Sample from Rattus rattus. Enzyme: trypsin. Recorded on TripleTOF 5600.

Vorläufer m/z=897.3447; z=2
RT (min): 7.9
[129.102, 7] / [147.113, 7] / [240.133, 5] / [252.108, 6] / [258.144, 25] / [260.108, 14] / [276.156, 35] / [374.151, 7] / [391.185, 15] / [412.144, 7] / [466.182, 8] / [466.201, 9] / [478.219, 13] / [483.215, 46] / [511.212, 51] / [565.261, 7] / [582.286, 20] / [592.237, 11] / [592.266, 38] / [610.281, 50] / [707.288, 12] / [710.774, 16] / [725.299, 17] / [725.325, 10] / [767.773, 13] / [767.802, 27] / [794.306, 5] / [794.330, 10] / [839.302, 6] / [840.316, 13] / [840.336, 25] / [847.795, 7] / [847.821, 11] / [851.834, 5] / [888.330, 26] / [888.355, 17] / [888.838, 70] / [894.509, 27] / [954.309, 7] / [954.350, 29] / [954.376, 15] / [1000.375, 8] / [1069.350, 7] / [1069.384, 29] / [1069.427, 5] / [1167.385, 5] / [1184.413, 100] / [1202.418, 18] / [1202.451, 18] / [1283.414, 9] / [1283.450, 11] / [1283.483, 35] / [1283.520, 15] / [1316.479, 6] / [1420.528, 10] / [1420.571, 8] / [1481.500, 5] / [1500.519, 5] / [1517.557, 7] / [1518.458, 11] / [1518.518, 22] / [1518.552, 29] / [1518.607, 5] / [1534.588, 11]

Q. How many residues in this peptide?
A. Number of residues: 15.

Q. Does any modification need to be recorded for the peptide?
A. Yes. The peptide carries the following: carbamidomethylation on C2 and carbamidomethylation on C8.

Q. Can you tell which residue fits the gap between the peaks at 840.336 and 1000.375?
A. A difference of 160.039 is observed; it matches cysteine (C) with carbamidomethylation, residue mass 160.031.

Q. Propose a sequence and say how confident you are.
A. VC(cam)NHVDDC(cam)SDNSDEK
P(correct): 99%

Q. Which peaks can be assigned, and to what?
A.
y1-H2O 129.102
y1 147.113
y2-H2O 258.144
b2 260.108
y2 276.156
b3 374.151
y3 391.185
int. C(cam)NH 412.144
y4 478.219
a4 483.215
b4 511.212
a5 582.286
y5 592.266
b5 610.281
y6 707.288
y12²⁺ 710.774
b6 725.299
y13²⁺ 767.802
y7 794.306
y14-NH3²⁺ 839.302
b7 840.336
y14²⁺ 847.795
p-H2O²⁺ 888.330
p-NH3²⁺ 888.838
y8 954.350
b8 1000.375
y9 1069.384
y10-NH3 1167.385
y10 1184.413
b10 1202.418
y11 1283.483
b11 1316.479
y12 1420.528
b13-H2O 1500.519
y13-NH3 1517.557
b13 1518.518
y13 1534.588

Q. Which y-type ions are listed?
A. y1, y2, y3, y4, y5, y6, y7, y8, y9, y10, y11, y12, y13 and y14.